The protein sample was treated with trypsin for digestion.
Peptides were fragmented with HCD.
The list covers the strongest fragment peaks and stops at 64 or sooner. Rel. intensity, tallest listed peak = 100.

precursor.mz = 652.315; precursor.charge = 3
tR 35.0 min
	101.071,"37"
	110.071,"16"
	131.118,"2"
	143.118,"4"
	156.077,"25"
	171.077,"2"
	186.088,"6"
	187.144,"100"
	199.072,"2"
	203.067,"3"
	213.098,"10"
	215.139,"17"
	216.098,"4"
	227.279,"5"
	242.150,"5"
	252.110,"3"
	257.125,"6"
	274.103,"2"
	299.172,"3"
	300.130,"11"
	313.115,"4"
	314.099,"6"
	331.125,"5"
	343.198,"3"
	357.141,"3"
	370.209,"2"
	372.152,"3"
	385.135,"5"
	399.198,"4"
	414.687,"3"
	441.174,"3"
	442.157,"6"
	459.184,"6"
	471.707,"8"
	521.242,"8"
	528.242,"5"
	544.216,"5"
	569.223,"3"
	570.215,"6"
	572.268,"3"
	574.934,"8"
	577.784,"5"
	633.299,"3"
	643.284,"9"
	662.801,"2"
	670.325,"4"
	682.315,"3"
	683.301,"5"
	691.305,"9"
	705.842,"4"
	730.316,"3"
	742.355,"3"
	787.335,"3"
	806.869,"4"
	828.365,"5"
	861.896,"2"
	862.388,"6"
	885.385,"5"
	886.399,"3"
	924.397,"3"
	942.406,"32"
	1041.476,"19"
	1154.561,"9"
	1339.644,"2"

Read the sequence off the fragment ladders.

With m/z 652.315 and charge 3+, the precursor has a neutral mass of 1953.923 Da.

y series, C-terminal end first, starting from the mass of water plus a proton (19.018):
y1 156.077: +137.059 = H
y2 213.098: +57.021 = G
y3 300.130: +87.032 = S
y4 399.198: +99.068 = V
y5 528.242: +129.044 = E
y6 691.305: +163.063 = Y
y7 828.365: +137.060 = H
y8 885.385: +57.020 = G
y9 942.406: +57.021 = G
y10 1041.476: +99.070 = V
y11 1154.561: +113.085 = L/I
y13 1339.644: +185.083 = possibly A + N, or G + Q (order not shown)
Last y ion to whole peptide (MH+): 615.29 = unidentified residues

b ions read from the N-terminal end; the starting point is a proton (1.007):
b2 215.139: +214.132 = possibly L/I + T (order not shown)
b3 343.198: +128.059 = Q

The complement of y 1339.644 lies 273.10 from b 343.198: possibly S + W (order not shown)

That gives <214.132>Q<273.10><185.083>LVGGHYEVSGH; these steps do not settle the rest. L = Leu or Ile.

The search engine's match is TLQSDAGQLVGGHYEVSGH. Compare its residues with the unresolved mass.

TL accounts for the 214.132 gap (calc. 214.132).
SDA accounts for the 273.10 gap (calc. 273.096).
GQ accounts for the 185.083 gap (calc. 185.080).
Peptide mass: 1953.918 Da (calculated).

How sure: 0.99
Peaks accounted for: 101.071 (Q immonium); 110.071 (H immonium); 156.077 (y1); 186.088 (GQ internal); 187.144 (a2); 203.067 (SD internal); 213.098 (y2); 215.139 (b2); 216.098 (QS internal); 242.150 (LQ internal); 252.110 (GGH internal); 257.125 (AGQ internal); 274.103 (SDA internal); 299.172 (GQL internal); 300.130 (y3); 313.115 (QSD-H2O internal); 331.125 (QSD internal); 343.198 (b3); 370.209 (AGQL internal); 372.152 (DAGQ internal); 399.198 (y4); 414.687 (y7²⁺); 471.707 (y9²⁺); 521.242 (y10²⁺); 528.242 (y5); 577.784 (y11²⁺); 633.299 (y12-NH3²⁺); 670.325 (y13²⁺); 691.305 (y6); 705.842 (y14²⁺); 806.869 (y16²⁺); 828.365 (y7); 861.896 (y17-H2O²⁺); 862.388 (y17-NH3²⁺); 885.385 (y8); 924.397 (y9-H2O); 942.406 (y9); 1041.476 (y10); 1154.561 (y11); 1339.644 (y13)